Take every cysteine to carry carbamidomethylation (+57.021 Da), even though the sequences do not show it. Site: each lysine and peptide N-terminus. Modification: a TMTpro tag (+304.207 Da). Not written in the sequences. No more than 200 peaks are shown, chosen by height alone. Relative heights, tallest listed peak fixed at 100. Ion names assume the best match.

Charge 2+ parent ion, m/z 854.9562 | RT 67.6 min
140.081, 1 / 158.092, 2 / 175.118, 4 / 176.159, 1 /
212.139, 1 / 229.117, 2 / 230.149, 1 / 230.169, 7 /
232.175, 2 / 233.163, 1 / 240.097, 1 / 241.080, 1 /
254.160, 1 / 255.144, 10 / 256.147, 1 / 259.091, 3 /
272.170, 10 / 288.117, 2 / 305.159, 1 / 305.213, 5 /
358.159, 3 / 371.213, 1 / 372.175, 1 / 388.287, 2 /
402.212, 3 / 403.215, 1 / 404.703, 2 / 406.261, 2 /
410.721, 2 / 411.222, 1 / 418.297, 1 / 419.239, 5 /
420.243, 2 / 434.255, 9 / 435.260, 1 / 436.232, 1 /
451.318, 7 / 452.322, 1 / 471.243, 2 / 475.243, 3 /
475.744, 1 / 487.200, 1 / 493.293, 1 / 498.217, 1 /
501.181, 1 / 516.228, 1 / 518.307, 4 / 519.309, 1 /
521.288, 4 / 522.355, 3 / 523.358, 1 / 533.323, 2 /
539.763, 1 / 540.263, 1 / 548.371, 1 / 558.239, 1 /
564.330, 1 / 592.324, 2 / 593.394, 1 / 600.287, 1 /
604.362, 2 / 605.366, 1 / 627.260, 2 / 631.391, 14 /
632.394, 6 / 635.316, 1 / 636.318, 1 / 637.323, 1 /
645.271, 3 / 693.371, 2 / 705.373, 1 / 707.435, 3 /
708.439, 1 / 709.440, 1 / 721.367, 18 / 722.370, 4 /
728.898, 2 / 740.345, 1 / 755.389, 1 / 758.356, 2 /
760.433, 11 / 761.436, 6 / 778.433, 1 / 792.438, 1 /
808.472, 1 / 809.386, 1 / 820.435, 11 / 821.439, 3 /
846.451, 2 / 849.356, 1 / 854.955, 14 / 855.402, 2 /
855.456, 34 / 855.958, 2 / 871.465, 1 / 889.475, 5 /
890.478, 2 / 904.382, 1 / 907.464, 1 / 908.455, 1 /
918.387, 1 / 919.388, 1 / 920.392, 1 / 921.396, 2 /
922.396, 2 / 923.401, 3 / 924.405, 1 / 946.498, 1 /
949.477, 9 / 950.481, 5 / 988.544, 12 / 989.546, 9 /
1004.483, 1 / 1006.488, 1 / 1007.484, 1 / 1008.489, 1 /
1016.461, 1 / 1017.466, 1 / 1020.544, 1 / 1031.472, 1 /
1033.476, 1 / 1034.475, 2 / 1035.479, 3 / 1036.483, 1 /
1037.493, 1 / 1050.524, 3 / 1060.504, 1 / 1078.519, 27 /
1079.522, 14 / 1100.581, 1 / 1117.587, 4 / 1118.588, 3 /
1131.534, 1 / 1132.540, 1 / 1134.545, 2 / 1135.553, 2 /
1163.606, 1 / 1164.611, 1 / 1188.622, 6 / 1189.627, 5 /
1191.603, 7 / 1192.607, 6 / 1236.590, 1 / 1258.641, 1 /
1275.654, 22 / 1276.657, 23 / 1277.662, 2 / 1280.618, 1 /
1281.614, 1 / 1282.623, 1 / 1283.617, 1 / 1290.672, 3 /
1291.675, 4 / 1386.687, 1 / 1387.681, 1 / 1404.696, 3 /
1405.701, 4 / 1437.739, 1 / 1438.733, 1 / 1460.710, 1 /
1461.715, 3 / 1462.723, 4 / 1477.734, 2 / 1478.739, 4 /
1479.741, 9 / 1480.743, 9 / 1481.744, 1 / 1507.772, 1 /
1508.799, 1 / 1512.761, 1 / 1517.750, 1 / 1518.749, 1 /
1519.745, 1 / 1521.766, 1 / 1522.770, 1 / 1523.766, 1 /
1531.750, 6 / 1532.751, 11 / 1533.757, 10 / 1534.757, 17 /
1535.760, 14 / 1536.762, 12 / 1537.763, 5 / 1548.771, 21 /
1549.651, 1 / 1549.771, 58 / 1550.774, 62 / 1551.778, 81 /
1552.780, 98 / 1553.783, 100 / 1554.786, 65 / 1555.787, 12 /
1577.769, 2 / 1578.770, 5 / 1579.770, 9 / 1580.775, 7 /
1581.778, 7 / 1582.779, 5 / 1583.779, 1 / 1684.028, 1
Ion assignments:
* 158.092 = y1-NH3
* 175.118 = y1
* 254.160 = y2-H2O
* 255.144 = y2-NH3
* 256.147 = y2-NH3 13C
* 272.170 = y2
* 288.117 = internal SAE
* 305.213 = intact tag
* 358.159 = internal EVE
* 372.175 = internal EEI
* 402.212 = y3-NH3
* 403.215 = y3-NH3 13C
* 406.261 = a1
* 419.239 = y3
* 420.243 = y3 13C
* 434.255 = b1
* 435.260 = b1 13C
* 436.232 = y7-H2O++
* 471.243 = internal VEEI
* 487.200 = internal EVEE
* 493.293 = a2
* 518.307 = y4
* 519.309 = y4 13C
* 521.288 = b2
* 564.330 = a3
* 592.324 = b3
* 631.391 = y5
* 632.394 = y5 13C
* 693.371 = a4
* 721.367 = b4
* 722.370 = b4 13C
* 760.433 = y6
* 761.436 = y6 13C
* 792.438 = a5
* 820.435 = b5
* 821.439 = b5 13C
* 854.955 = parent++
* 871.465 = y7-H2O
* 889.475 = y7
* 890.478 = y7 13C
* 949.477 = b6
* 950.481 = b6 13C
* 988.544 = y8
* 989.546 = y8 13C
* 1050.524 = a7
* 1060.504 = b7-H2O
* 1078.519 = b7
* 1079.522 = b7 13C
* 1117.587 = y9
* 1118.588 = y9 13C
* 1163.606 = a8
* 1164.611 = a8 13C
* 1188.622 = y10
* 1189.627 = y10 13C
* 1191.603 = b8
* 1192.607 = b8 13C
* 1275.654 = y11
* 1276.657 = y11 13C
* 1277.662 = y11 13C2
* 1290.672 = b9
* 1291.675 = b9 13C
* 1437.739 = b10
* 1438.733 = b10 13C
Possible identities:
#1 ESAEVEEIVFPR (prob. 99%)
Error: -1.5 ppm | Cleavages seen: 11 of 11 | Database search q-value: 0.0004 | Protein: Cadherin-2 (CDH2, P19022) | Taxon: Homo sapiens | Precursor neutral mass: 1707.898 Da

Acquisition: The sample analysed here came from Homo sapiens. Cleavage enzyme: trypsin.